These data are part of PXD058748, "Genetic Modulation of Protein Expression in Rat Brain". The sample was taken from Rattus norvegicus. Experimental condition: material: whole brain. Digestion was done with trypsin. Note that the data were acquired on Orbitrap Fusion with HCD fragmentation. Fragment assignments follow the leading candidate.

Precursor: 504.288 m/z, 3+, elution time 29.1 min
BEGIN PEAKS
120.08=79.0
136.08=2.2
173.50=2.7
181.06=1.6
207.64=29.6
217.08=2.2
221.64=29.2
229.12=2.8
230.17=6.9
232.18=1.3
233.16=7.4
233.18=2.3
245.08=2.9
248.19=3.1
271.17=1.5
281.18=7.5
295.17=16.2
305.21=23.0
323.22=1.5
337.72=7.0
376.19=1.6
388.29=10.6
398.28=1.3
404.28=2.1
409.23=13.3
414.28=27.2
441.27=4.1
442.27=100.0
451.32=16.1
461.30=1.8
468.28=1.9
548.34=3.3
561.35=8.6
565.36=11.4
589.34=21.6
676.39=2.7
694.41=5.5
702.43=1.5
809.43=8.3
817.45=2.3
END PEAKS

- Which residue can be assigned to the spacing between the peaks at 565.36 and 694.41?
  Subtraction gives 129.05, which matches the residue mass of glutamate (E) (129.04).

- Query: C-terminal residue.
  Lysine, written K.

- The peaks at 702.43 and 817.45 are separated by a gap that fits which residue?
  Observed 115.02, residue mass 115.03, matched to aspartate (D).

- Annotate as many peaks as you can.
  451.32 = y1 +K(tmtpro), 565.36 = y2 +N, 694.41 = y3 +E, 809.43 = y4 +D, 442.27 = b1 +(tmtpro)-H, 221.64 = b1^2, 589.34 = b2 +F, 295.17 = b2^2, 702.43 = b3 +I, 817.45 = b4 +D, 409.23 = b4^2, 548.34 = y2-17, 676.39 = y3-18, 414.28 = a1, 561.35 = a2, 217.08 = DE-28 internal, 229.12 = ID internal, 245.08 = DE internal, 376.19 = FID internal, 120.08 = imm F, 305.21 = intact tag

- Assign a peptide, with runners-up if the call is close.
  (tmtpro)-HFIDENK(tmtpro) (almost certain, 99%)

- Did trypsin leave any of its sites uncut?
  None present.

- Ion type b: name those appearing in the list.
  b1, b2, b3 and b4.

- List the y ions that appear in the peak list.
  y1, y2, y3 and y4.

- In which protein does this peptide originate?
  E3 ubiquitin-protein ligase (Ubr2, D5MTH0), residues 1055 to 1061; the same sequence is also encoded elsewhere (other genes: 1).